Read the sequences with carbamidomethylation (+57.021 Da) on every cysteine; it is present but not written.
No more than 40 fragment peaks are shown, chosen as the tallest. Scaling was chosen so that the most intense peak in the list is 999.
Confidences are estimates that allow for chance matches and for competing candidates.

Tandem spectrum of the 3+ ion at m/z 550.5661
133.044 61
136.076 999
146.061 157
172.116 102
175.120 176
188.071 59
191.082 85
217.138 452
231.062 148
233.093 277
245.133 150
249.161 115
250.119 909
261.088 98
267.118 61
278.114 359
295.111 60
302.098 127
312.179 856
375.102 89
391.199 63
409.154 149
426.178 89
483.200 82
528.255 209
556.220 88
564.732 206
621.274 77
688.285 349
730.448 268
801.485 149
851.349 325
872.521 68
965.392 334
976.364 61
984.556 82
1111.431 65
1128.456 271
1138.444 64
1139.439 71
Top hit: NYMIYNYCTDHR - almost certain, 99%
Formula: C71H100N20O22S2; Intensity explained: 77%; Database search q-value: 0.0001; Order not shown by the fragments: N1-Y2, T9-D10
Fragment assignments:
* 133.044 = imm C(cam)
* 136.076 = imm Y
* 175.120 = y1
* 217.138 = int MI-CO
* 245.133 = int MI
* 250.119 = a2
* 261.088 = b2-NH3
* 267.118 = int YM-CO
* 278.114 = b2
* 295.111 = int YM
* 312.179 = y2
* 391.199 = int IYN
* 409.154 = b3
* 426.178 = y6++
* 483.200 = y7++
* 528.255 = y4
* 556.220 = y8-NH3++
* 564.732 = y8++
* 621.274 = y9++
* 688.285 = y5
* 851.349 = y6
* 965.392 = y7
* 1111.431 = y8-NH3
* 1128.456 = y8

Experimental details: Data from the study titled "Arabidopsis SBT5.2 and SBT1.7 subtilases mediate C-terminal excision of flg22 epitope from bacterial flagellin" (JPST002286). Recorded for this sample: organism: Arabidopsis thaliana; strain: Columbia; material: submerged culture medium; genotype: wild type; medium: B5 liquid medium with 1% sucrose; extract: Lys-C/trypsin digest. The protease here was trypsin. Fragmentation: HCD; instrument: Q Exactive.